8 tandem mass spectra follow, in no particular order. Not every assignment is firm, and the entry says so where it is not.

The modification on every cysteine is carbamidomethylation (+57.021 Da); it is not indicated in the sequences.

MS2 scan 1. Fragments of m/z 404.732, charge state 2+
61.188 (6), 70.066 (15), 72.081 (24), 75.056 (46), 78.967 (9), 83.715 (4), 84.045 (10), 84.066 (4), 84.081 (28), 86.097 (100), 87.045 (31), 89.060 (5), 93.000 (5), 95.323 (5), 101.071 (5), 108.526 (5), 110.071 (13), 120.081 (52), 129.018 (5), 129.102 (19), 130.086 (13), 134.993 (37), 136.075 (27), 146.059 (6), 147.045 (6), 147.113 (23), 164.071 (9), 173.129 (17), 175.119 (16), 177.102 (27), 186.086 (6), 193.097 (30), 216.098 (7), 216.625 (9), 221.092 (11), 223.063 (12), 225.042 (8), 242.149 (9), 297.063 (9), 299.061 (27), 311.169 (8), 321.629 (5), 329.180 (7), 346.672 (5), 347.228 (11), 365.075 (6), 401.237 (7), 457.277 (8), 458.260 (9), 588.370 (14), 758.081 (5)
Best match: none found
Neutral mass: 807.449 Da

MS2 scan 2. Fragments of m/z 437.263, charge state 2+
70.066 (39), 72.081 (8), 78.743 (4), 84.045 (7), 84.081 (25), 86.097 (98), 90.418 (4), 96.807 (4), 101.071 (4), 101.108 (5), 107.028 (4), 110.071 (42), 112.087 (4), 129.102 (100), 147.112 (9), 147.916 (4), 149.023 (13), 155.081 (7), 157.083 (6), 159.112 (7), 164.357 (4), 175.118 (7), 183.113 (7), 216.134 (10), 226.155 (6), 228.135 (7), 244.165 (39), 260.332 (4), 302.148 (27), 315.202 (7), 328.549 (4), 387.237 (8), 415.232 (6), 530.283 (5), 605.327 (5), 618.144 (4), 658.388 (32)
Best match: KSTGGKAPK
Est. probability: 55%
Other candidates: none found
Neutral mass: 872.511 Da
Fragment matches: Imm-P at 70.066, Imm-K-NH3 at 84.081, a1 at 101.108, y1-H2O at 129.102, y1 at 147.112, b2 at 216.134, y2-H2O at 226.155, y2 at 244.165, y3 at 315.202, y7 at 658.388

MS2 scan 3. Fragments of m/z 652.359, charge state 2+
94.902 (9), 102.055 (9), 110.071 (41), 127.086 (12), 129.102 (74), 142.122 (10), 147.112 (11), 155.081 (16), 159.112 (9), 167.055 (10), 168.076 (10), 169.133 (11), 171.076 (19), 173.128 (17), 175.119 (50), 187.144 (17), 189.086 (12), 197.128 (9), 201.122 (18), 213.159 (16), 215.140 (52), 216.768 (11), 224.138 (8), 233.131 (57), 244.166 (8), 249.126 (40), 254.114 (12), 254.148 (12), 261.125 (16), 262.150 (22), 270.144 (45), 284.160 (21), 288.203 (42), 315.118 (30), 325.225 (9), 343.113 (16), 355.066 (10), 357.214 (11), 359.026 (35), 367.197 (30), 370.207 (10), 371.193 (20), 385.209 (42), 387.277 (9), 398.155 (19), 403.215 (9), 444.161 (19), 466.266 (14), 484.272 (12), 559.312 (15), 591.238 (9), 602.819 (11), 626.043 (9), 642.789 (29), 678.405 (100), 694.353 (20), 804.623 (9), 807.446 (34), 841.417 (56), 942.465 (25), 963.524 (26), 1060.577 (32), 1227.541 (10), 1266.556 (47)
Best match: VSGPGVEPHGVLR
Est. probability: 95%
Other candidates: none found
PTMs: none | Theoretical neutral mass: 1302.7044 Da | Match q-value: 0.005 | Protein match: Filamin-C (Flnc, D3ZHA0) | Position in protein: 1256-1268 | Neutral mass: 1302.703 Da
Fragment matches: Imm-E at 102.055, Imm-H at 110.071, a2 at 159.112, y1 at 175.119, internal PGV at 254.148, y2 at 288.203, y3 at 387.277, y11^2 at 559.312, y12^2 at 602.819, y6 at 678.405, y7 at 807.446, y9 at 963.524, y10 at 1060.577

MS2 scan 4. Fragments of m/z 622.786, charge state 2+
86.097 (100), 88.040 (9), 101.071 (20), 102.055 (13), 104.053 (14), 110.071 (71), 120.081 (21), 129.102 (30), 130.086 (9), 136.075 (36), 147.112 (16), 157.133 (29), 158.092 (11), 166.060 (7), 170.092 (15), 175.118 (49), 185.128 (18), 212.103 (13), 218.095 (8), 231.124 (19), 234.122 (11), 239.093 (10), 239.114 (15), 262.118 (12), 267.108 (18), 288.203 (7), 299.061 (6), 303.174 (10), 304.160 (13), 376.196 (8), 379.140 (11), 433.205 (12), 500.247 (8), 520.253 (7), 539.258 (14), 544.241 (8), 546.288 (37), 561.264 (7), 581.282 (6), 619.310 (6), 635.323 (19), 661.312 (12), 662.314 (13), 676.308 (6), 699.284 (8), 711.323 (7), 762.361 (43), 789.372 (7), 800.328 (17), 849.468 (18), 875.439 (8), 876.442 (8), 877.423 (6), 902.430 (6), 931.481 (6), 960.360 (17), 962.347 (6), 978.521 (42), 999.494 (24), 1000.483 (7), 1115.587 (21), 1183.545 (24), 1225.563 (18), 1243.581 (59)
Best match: no reliable match
Neutral mass: 1243.557 Da

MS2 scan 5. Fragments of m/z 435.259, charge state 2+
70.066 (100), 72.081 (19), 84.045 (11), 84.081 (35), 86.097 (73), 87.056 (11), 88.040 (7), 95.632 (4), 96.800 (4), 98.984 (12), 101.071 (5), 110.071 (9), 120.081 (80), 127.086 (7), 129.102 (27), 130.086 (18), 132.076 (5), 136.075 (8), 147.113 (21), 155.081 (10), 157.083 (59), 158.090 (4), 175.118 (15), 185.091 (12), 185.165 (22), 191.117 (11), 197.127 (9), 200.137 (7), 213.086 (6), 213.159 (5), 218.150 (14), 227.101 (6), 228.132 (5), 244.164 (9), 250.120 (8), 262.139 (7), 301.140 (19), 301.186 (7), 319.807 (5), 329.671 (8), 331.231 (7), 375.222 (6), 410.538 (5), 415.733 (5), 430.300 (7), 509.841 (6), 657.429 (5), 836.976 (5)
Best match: DPNIVIAK
Est. probability: 85%
Other candidates: none found
PTMs: none | Theoretical neutral mass: 868.5018 Da | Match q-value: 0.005 | Protein match: Protein disulfide-isomerase A3 (Pdia3, P11598) | Position in protein: 426-433 | Neutral mass: 868.503 Da
Fragment matches: Imm-P at 70.066, Imm-V at 72.081, Imm-K-NH3 at 84.081, Imm-L/I at 86.097, Imm-N at 87.056, a1 at 88.040, y1-H2O at 129.102, y1-NH3 at 130.086, y1 at 147.113, a2 at 185.091, y2-H2O at 200.137, b2 at 213.086, y2 at 218.150, y3 at 331.231, y4 at 430.300, y6 at 657.429

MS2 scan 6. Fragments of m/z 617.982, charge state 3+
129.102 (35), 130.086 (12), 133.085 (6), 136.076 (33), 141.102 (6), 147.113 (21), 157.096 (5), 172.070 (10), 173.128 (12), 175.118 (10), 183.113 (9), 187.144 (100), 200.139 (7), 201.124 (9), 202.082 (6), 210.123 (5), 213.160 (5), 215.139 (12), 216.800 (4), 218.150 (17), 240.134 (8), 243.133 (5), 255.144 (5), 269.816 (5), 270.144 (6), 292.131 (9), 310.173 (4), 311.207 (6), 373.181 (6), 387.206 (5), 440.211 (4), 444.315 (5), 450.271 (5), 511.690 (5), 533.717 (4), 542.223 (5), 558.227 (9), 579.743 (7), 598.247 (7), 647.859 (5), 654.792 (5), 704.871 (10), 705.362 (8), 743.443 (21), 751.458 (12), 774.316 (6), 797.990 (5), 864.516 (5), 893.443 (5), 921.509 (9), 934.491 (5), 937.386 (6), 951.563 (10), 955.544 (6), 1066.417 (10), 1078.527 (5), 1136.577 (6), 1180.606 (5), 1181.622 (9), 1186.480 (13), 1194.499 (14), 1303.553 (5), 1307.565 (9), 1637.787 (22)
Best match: TLNDMRQEYEQLIAK
Est. probability: 80%
Other candidates: none found
Neutral mass: 1850.924 Da
Fragment matches: y1-H2O at 129.102, y1-NH3 at 130.086, Imm-Y at 136.076, y1 at 147.113, a2 at 187.144, y2-H2O at 200.139, y2-NH3 at 201.124, b2 at 215.139, y2 at 218.150, y4 at 444.315, b5-NH3 at 558.227, y11^2 at 704.871, y13 at 1637.787

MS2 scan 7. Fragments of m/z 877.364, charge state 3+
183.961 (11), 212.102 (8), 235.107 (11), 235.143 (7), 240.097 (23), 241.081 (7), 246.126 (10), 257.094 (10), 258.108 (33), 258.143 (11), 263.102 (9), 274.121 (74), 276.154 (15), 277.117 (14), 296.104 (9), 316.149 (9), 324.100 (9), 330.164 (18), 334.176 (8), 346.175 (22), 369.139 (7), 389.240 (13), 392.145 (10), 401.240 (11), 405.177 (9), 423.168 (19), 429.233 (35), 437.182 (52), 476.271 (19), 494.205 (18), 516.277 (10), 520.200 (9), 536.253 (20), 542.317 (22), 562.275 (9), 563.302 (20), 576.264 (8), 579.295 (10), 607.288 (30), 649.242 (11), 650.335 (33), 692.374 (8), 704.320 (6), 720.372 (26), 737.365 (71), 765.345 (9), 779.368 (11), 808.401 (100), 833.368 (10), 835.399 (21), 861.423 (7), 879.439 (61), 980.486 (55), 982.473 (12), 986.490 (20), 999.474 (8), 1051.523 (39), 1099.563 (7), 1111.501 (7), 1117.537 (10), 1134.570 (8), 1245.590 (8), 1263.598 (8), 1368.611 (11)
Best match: unknown
Neutral mass: 2629.070 Da

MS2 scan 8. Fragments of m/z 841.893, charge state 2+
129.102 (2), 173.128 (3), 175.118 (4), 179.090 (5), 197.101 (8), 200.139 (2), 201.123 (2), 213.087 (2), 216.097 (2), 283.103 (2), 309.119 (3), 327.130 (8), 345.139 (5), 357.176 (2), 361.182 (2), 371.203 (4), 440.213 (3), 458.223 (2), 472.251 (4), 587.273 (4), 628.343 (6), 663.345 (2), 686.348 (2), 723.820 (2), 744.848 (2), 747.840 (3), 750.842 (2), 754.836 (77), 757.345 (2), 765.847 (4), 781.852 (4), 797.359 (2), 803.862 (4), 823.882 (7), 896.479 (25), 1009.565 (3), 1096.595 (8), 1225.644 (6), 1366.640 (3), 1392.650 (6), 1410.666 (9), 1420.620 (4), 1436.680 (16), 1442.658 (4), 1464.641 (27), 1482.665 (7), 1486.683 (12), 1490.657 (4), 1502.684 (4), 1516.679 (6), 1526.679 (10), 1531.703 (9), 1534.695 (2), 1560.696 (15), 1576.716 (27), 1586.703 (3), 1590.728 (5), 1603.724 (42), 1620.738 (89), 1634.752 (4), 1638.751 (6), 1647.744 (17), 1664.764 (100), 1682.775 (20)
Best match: unassigned
Neutral mass: 1681.771 Da

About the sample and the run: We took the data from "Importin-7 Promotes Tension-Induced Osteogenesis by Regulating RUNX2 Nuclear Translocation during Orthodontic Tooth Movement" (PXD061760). Organism(s): Rattus norvegicus. Proteolytic enzyme: trypsin. MS instrument: Q Exactive. The peak lists were processed by MaxQuant, which moves fragments of known charge to their 1+ m/z.